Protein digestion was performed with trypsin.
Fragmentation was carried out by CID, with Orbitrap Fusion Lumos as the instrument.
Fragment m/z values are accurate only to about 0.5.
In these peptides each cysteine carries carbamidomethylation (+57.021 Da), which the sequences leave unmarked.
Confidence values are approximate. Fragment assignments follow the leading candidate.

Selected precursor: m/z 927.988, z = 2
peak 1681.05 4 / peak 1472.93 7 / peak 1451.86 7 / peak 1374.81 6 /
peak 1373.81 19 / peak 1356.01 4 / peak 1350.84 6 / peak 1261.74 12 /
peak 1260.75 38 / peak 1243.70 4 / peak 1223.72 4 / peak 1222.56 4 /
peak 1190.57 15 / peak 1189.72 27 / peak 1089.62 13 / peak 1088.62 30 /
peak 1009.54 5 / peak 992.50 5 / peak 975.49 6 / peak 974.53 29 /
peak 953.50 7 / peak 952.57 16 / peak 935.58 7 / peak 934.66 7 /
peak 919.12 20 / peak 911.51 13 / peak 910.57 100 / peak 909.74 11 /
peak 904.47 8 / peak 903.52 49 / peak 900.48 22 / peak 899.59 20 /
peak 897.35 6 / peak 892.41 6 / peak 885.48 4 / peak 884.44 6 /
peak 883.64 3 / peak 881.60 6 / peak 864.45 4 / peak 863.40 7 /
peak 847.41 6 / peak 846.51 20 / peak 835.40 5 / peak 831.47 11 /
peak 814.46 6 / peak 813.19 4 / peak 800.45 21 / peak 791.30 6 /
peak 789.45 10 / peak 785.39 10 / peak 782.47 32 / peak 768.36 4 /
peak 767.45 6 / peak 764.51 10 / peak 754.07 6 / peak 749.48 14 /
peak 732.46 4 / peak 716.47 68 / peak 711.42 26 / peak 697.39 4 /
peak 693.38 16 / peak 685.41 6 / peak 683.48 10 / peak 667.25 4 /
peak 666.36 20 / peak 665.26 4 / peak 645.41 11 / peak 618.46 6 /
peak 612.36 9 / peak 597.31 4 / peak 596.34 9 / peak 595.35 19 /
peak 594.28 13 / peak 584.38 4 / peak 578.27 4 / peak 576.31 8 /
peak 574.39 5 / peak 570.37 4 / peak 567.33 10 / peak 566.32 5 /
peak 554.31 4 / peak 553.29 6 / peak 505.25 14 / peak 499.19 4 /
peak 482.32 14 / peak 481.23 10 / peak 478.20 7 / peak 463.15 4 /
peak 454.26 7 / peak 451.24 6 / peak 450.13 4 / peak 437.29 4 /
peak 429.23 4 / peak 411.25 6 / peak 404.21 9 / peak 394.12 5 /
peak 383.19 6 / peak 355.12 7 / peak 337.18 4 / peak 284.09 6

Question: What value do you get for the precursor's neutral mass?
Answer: (m/z − 1.00728) × 2 = 1853.961 Da.

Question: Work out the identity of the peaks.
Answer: b3 at 284.09; b4 at 383.19; y4 at 404.21; a5 at 454.26; b5 at 482.32; y5 at 505.25; a6 at 567.33; b6 at 595.35; b6 isotope at 596.34; y6 at 618.46; b7 at 666.36; b7 isotope at 667.25; y7 at 732.46; b8-H2O at 749.48; b8 at 767.45; y8 at 789.45; y9 at 846.51; y9 isotope at 847.41; b9 at 881.60; y10 at 903.52; y10 isotope at 904.47; precursor-H2O++ at 919.12; b10-H2O at 934.66; b10-NH3 at 935.58; b10 at 952.57; b10 isotope at 953.50; y11 at 974.53; y11 isotope at 975.49; b11-NH3 at 992.50; b11 at 1009.54; y12 at 1088.62; y12 isotope at 1089.62; y13 at 1189.72; y13 isotope at 1190.57; y14-NH3 at 1243.70; y14 at 1260.75; y14 isotope at 1261.74; b15 at 1350.84; y15 at 1373.81; y15 isotope at 1374.81; b16 at 1451.86; y16 at 1472.93; b19 at 1681.05

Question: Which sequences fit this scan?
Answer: APDVVIATNAGGGNLTGTAR [confident, 99%]

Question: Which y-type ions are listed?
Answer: y4, y5, y6, y7, y8, y9, y10, y11, y12, y13, y14, y15 and y16.

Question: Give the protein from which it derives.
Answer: 2-amino-4-ketopentanoate thiolase (L860_02165, A0A9X5LUX6), residues 225 to 244.